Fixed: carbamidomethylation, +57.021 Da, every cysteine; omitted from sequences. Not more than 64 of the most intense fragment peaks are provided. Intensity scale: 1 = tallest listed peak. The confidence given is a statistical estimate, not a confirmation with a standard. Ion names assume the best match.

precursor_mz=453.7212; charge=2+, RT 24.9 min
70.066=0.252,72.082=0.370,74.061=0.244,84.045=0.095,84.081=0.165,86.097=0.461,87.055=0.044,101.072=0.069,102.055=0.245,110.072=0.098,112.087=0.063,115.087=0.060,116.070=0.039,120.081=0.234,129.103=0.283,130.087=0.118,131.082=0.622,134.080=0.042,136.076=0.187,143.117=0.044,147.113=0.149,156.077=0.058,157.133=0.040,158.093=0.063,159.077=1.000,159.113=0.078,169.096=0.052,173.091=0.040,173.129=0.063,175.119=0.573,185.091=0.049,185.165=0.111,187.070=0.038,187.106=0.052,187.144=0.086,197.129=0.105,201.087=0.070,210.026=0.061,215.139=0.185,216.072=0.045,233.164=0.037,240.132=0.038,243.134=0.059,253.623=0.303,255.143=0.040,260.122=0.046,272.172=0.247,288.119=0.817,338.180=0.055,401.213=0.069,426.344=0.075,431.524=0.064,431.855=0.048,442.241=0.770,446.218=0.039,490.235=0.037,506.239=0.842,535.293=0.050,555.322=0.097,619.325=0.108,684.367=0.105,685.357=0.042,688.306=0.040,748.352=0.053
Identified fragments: 175.12: y1; 506.24: y4; 253.62: y4++; 619.33: y5; 159.08: b2; 288.12: b3; 158.09: y1-NH3; 442.24: y4-CH4SO; 555.32: y5-CH4SO; 684.37: y6-CH4SO; 131.08: a2; 260.12: a3; 173.09: internal-AE-CO; 185.09: internal-PS; 201.09: internal-AE; 215.14: internal-EI-CO; 243.13: internal-EI; 70.07: immonium P; 84.05: immonium E-H2O; 86.10: immonium L/I; 102.06: immonium E; 112.09: immonium R-NH3
Interpretation: SAEIPSM[+15.9949]R
Chance of being right: 90%
Modified residues: oxidation on M7; Calculated mass: 905.4277 Da; Mass error: +0.2 ppm; Protein: CSN8/PSMD8/EIF3K domain-containing protein (Esi_0074_0060, D8LSK6); Protein positions: 243-250

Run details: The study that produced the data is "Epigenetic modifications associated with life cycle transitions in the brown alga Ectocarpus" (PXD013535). Sample: Ectocarpus siliculosus. Digest: trypsin. Data were collected with HCD fragmentation on Q Exactive HF-X.